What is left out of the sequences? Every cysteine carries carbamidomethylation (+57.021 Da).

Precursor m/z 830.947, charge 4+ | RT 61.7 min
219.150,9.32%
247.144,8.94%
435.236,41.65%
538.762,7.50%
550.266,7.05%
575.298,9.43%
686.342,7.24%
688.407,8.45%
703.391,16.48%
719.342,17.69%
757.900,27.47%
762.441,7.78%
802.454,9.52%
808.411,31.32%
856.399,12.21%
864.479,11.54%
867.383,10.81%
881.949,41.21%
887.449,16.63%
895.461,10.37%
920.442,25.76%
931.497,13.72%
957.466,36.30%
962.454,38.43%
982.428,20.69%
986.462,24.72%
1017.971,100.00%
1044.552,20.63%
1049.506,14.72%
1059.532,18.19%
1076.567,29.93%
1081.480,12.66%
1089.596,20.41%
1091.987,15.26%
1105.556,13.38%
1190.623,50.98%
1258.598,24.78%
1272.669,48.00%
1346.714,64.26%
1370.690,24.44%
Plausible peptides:
1. WAALLDHLVGNVGIVFTNQDLNQVKDEIAK: fairly confident
PTMs: none; Explained intensity: 35%; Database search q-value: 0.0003; Precursor neutral mass: 3319.759 Da
Fragment matches: [(575.298, "y5"), (703.391, "y6"), (802.454, "y7"), (1044.552, "y9"), (1272.669, "y11"), (808.411, "y14++"), (881.949, "y15++"), (1076.567, "b10"), (1190.623, "b11"), (1346.714, "b13")]

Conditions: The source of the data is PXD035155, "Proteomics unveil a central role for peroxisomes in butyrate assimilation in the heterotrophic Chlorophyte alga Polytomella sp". Sample organism: Polytomella sp. SAG 198.80. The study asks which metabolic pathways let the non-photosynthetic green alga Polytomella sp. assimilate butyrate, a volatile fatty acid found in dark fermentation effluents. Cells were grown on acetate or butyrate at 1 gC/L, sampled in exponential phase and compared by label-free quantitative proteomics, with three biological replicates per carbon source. Recorded for this sample: strain: SAG 198.80; material: cells; medium: HBP medium with butyrate (1 gC/L); time: exponential growth phase. The protease used was trypsin. Acquisition was done on Q Exactive HF.